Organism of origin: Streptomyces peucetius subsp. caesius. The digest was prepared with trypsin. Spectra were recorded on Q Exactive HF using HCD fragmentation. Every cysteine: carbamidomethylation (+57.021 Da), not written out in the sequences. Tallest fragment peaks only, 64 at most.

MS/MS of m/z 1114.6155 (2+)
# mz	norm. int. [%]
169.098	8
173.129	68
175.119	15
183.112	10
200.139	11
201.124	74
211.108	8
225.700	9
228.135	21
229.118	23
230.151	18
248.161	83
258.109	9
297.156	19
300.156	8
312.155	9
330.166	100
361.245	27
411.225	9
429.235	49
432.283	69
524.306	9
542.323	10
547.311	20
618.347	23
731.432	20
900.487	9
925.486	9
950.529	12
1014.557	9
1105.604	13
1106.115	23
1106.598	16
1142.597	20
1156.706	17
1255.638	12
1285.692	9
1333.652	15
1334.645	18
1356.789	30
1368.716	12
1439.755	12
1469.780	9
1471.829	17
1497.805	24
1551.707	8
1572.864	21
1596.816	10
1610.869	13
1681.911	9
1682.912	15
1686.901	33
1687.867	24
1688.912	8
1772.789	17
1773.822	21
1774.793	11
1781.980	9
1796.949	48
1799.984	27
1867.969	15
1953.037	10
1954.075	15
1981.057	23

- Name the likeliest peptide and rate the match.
  - TVEVLNTDAEGRLVLADALTK - 99%

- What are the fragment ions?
  248.161 y(2), 361.245 y(3), 432.283 y(4), 547.311 y(5), 618.347 y(6), 731.432 y(7), 1156.706 y(11), 1356.789 y(13), 1471.829 y(14), 1572.864 y(15), 1686.901 y(16), 1799.984 y(17), 900.487 y(17)^2, 1014.557 y(19)^2, 201.124 b(2), 330.166 b(3), 429.235 b(4), 542.323 b(5), 1497.805 b(14), 1610.869 b(15), 1681.911 b(16), 1796.949 b(17), 1867.969 b(18), 1981.057 b(19), 230.151 y(2)-18, 1781.980 y(17)-18, 183.112 b(2)-18, 312.155 b(3)-18, 411.225 b(4)-18, 524.306 b(5)-18, 925.486 b(18)-18^2, 173.129 a(2), 1105.604 prec-18^2, 1106.115 prec-17^2, 200.139 int. LN-28, 211.108 int. VE-18, 228.135 int. LN, 229.118 int. VE, 258.109 int. AEG, 300.156 int. LAD, 1682.912 b(16) 13C

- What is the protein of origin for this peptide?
  Probable cytosol aminopeptidase (pepA, A0ABY6I793), residues 340 to 360.

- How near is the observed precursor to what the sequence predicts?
  The calculated m/z equals 1114.6103; accordingly, the error equals +4.7 ppm.